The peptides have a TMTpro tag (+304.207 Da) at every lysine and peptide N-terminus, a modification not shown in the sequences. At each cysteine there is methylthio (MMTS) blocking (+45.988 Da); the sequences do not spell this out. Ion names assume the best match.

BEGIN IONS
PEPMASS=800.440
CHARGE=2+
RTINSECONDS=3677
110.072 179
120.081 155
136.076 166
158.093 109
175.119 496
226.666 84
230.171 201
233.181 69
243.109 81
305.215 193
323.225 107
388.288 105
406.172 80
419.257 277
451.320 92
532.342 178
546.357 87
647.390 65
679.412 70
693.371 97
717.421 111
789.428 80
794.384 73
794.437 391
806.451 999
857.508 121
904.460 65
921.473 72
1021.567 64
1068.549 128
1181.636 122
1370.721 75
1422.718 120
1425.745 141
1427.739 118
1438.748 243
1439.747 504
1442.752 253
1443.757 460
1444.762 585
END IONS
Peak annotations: y1 +R (175.119), y6 (693.371), y7 +L (806.451), y8 +D (921.473), y9 +F (1068.549), y10 +L (1181.636), b1 +N (419.257), b2 +L (532.342), b3 +F (679.412), b4 +D (794.437), b7 +LGG (1021.567), y1-NH3 (158.093), y7-NH3 (789.428), y8-NH3 (904.460), internal GGQ (243.109), internal GGQY (406.172), F immonium (120.081), Y immonium (136.076), intact tag (305.215)
Best candidate: NLFDLGGQYLR
Confidence in the match: 99%
Elemental formula: C67[13C]7H115N17[15N]2O20 | Theoretical neutral mass: 1598.8741 Da | Matched intensity: 50% | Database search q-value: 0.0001 | Species: Homo sapiens | Cleavage: one end was not made by the enzyme | Stretches of unproven order: Q8-L10

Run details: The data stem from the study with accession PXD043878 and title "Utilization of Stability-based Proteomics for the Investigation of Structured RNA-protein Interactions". The sample analysed here came from Homo sapiens. Experimental condition: strain: LNCaP; material: nuclear lysate. The proteins underwent trypsin digestion. Instrument: Orbitrap Exploris 480, HCD.